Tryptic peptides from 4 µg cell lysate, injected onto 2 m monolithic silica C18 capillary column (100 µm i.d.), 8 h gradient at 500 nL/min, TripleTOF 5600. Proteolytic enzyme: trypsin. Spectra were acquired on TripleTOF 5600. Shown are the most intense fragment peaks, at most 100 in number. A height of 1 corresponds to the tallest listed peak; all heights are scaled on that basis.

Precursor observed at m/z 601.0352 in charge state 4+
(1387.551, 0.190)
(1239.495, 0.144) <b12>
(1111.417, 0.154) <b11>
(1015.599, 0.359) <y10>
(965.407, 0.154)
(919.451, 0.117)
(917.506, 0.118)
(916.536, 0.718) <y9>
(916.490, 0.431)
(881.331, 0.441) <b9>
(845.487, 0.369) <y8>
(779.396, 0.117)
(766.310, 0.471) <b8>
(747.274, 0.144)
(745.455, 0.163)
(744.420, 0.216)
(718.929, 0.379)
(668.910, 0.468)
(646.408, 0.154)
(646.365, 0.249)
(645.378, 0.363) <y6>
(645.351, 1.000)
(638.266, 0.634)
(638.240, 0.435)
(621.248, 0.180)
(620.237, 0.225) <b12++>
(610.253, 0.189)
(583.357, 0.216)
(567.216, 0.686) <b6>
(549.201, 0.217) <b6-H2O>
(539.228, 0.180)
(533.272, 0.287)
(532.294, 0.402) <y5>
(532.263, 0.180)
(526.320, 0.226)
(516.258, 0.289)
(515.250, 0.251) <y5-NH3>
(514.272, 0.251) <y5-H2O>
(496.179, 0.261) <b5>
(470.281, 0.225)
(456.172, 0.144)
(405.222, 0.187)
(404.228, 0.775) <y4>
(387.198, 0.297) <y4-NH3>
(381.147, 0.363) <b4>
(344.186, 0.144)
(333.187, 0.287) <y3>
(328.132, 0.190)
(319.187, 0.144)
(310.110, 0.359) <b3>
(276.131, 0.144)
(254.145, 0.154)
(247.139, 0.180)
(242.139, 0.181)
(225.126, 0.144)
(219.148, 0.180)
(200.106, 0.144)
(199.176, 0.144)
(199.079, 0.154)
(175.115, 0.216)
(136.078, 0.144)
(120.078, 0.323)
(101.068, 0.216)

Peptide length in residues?
Residues: 23.

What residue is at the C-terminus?
Arginine [R].

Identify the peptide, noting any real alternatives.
{"DGHADAAQDTEQFVATVLQAASR": "firm"}

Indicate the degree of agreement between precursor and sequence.
Taking 601.0399 as the calculated m/z, the error equals -7.9 ppm.